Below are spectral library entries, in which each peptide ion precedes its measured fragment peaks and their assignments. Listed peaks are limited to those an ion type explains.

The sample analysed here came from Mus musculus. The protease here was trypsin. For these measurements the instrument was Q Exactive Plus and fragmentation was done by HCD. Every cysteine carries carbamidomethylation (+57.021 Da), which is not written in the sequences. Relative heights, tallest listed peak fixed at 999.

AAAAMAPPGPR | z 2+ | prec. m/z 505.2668
70.066 165 Imm-P
104.053 122 Imm-M
115.087 264 a2
143.081 548 b2
169.097 202 int(AP)
175.119 92 y1
203.084 81 int(AM)
214.118 606 b3
257.160 90 a4
262.152 225 y5^2+
274.122 149 int(AAM)
285.155 258 b4
345.158 96 int(AAAM)
371.174 77 int(AMAP)
416.196 98 b5
426.245 113 y4
523.297 999 y5
594.334 629 y6
725.374 499 y7
796.411 250 y8
867.447 140 y9
Conf.: secure, 99%